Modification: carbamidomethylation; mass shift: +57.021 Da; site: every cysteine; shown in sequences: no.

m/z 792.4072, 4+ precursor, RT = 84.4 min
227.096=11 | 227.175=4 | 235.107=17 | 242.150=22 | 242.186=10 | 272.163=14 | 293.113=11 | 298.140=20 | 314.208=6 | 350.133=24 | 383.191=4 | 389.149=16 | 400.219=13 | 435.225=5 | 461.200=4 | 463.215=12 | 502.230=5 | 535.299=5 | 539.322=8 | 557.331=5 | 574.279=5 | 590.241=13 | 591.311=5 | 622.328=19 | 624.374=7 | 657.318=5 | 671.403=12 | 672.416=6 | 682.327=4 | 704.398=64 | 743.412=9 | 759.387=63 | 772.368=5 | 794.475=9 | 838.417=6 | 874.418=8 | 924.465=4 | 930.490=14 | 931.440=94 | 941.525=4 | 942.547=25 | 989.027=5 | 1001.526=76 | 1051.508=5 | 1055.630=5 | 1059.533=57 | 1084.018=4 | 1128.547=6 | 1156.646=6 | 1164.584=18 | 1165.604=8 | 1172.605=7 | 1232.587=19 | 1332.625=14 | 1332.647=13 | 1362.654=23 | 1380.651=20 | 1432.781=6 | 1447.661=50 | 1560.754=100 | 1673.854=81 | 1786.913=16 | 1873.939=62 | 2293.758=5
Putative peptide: FSDLKIPEAYESLILDCLKGDHSNFVR (confidence 0.90)
PTMs: only the fixed ones
Molecular formula: C142H220N36O44S
Error: +6.1 ppm
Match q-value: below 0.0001
Protein match: Glucose-6-phosphate 1-dehydrogenase (SMACR_04606, A0A8S8ZYY3)
Protein positions: 410-436
Observed mass: 3165.600 Da
Order not fixed by the main ion series: F1-S2, P7-E8, N24-R27
Peak identities:
227.175 int. LI
235.107 b2
242.186 int. LK
293.113 int. YE
298.140 int. PEA
314.208 int. SLI
350.133 b3
389.149 int. LDC
435.225 a4
461.200 int. PEAY
463.215 b4
502.230 int. ILDC
535.299 y4
574.279 b5-NH3
590.241 int. PEAYE
591.311 b5
622.328 y5
682.327 b12-NH3++
704.398 b6
759.387 y6
772.368 y13-NH3++
874.418 y7
930.490 b8
931.440 y8
1001.526 b9
1059.533 y9
1164.584 b10
1172.605 y10
1332.647 y11
1362.654 b12-H2O
1380.651 b12
1447.661 y12
1560.754 y13
1673.854 y14
1786.913 y15
1873.939 y16

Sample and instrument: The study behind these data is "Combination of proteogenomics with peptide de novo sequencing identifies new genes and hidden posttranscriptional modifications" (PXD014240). The analysed material came from Sordaria macrospora. Recorded for this sample: strain: R19027 (wild type); genotype: wild type; genome: PRJNA391581; material: mycelium; time: 7 days; medium: BMM liquid medium; method: trypsin digestion, pH 8. The proteins underwent trypsin digestion.